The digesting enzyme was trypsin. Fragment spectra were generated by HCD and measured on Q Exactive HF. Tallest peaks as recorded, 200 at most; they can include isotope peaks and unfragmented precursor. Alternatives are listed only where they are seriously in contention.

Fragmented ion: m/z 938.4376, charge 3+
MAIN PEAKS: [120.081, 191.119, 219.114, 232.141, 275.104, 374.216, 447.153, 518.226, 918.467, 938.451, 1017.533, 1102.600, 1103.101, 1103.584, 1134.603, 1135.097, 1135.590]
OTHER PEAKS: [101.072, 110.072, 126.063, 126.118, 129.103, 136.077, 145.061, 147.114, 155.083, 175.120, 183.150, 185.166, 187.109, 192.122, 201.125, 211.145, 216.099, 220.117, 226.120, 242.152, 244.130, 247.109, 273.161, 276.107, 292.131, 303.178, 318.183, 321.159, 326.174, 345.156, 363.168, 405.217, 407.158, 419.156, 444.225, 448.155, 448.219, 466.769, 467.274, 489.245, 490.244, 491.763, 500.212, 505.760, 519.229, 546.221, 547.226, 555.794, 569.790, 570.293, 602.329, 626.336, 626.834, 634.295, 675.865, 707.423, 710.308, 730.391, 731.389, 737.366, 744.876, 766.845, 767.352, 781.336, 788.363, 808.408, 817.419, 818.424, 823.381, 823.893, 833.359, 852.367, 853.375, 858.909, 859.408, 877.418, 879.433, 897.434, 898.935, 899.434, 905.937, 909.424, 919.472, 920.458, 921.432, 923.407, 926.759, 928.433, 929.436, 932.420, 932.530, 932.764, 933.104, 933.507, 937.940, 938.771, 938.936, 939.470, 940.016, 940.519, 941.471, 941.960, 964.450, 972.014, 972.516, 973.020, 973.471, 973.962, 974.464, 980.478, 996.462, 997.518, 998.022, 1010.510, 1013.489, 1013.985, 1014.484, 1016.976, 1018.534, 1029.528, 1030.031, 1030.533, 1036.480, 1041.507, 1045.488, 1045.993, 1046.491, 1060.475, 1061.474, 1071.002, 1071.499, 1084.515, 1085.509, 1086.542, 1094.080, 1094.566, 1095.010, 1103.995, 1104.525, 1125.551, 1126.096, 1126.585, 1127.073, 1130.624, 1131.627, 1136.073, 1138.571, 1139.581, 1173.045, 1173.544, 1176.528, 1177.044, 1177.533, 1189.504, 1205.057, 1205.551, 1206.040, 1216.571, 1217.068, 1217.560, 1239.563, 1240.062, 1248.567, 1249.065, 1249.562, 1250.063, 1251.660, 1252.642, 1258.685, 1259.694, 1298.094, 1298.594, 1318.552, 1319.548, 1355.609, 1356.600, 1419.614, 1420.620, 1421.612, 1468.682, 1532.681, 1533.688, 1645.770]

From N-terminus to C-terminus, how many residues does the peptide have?
27 residues.

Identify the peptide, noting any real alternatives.
1) AFVSGFDGSAGTAIITEEHAAM[+15.9949]WTDGR [almost certain, 99%]

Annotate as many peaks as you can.
- 110.072: imm. H
- 120.081: imm. F
- 175.120: y1
- 191.119: a2
- 192.122: a2 isotope
- 216.099: y4-NH3^2
- 219.114: b2
- 220.117: b2 isotope
- 226.120: internal VSG-H2O
- 232.141: y2
- 244.130: internal VSG
- 292.131: internal SGF
- 318.183: b3
- 405.217: b4
- 407.158: internal SGFD
- 444.225: b5-H2O
- 448.219: y4
- 634.295: y5
- 710.308: y12^2
- 766.845: y13^2
- 767.352: y13^2 isotope
- 781.336: y6
- 823.381: y14^2
- 852.367: y7
- 853.375: y7 isotope
- 858.909: y15^2
- 859.408: y8-CH4SO
- 909.424: y16^2
- 923.407: y8
- 932.420: p-H2O^3
- 964.450: y18-H2O^2
- 973.471: y18^2
- 996.462: b11
- 1013.489: y20-CH4SO^2
- 1013.985: y20-CH4SO^2 isotope
- 1014.484: y20-CH4SO^2 2nd isotope
- 1016.976: b21^2
- 1036.480: y20-H2O^2
- 1045.488: y20^2
- 1045.993: y20^2 isotope
- 1046.491: y20^2 2nd isotope
- 1060.475: y9
- 1061.474: y9 isotope
- 1173.045: y23-CH4SO^2
- 1173.544: y23-CH4SO^2 isotope
- 1176.528: y22^2
- 1189.504: y10
- 1205.057: y23^2
- 1205.551: y23^2 isotope
- 1216.571: y24-CH4SO^2
- 1217.068: y24-CH4SO^2 isotope
- 1217.560: y24-CH4SO^2 2nd isotope
- 1239.563: y24-H2O^2
- 1240.062: y24-H2O^2 isotope
- 1248.567: y24^2
- 1249.065: y24^2 isotope
- 1249.562: y24^2 2nd isotope
- 1250.063: y24^2 3rd isotope
- 1298.094: y25^2
- 1298.594: y25^2 isotope
- 1318.552: y11
- 1319.548: y11 isotope
- 1355.609: y12-CH4SO
- 1419.614: y12
- 1420.620: y12 isotope
- 1421.612: y12 2nd isotope
- 1468.682: y13-CH4SO
- 1532.681: y13
- 1533.688: y13 isotope
- 1645.770: y14

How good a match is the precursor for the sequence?
Since the calculated m/z is 938.4327, the error works out to +5.2 ppm.

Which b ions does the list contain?
b2, b3, b4, b11 and b21.

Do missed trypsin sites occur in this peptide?
None present.